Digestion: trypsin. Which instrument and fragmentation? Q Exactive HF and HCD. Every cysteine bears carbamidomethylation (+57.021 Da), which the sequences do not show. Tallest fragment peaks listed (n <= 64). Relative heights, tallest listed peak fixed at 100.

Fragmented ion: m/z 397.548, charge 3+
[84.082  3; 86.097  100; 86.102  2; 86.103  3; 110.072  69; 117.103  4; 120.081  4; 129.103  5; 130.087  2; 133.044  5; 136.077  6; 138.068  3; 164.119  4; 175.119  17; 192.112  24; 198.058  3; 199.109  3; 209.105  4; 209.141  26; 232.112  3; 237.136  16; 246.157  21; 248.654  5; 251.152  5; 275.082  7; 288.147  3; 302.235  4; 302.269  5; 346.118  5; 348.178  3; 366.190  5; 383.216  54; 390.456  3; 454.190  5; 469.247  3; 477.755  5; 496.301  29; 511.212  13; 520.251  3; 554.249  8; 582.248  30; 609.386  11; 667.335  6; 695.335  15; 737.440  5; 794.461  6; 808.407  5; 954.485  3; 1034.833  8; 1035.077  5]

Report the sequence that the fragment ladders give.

With a charge of 3+, the precursor at m/z 397.548 amounts to 1189.622 Da as a neutral molecule.

y series (read from the C-terminus; start 19.018, water plus a proton):
y1 175.119: +156.101 = R
y2 246.157: +71.038 = A
y3 383.216: +137.059 = H
y4 496.301: +113.085 = L/I
y5 609.386: +113.085 = L/I
y 737.440: +128.054 = maybe Q, or A + G; order not shown
y 794.461: +57.021 = G
End of the y ladder to MH+: 396.17 = an unassigned stretch

The b ladder begins at 1.007 (a proton) and is read from the N-terminus:
b2 237.136: +236.129 = maybe H + V; order not shown
b4 454.190: +217.054 = maybe C(+57.02) + G; order not shown
b5 511.212: +57.022 = G
b6 582.248: +71.036 = A
b7 695.335: +113.087 = L/I
b8 808.407: +113.072 = L/I
Subtract the last b ion from the whole peptide (MH+, less water): 364.21 = an unassigned stretch

Between the cleavages of b 237.136 and y 794.461, by the precursor mass: 160.04 = C(+57.02)

Together the steps give [gap 236.129]CGGALLHAR, with each open stretch written as its mass. Mass does not tell L from I, so L stands for either.

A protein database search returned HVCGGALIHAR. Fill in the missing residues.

HV accounts for the 236.129 gap (calc. 236.127).
Total: 1189.614 Da calculated, 1189.622 Da from the precursor.

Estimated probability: 99%
Peaks accounted for:
imm. L/I 86.097
imm. H 110.072
imm. C(cam) 133.044
y1 175.119
y3^2+ 192.112
internal HA 209.105
a2 209.141
b2 237.136
y2 246.157
y4^2+ 248.654
internal IH 251.152
internal CGG 275.082
internal CGGA 346.118
y3-NH3 366.190
y3 383.216
b4 454.190
y9^2+ 477.755
y4 496.301
b5 511.212
a6 554.249
b6 582.248
y5 609.386
a7 667.335
b7 695.335
y7 737.440
y8 794.461
b8 808.407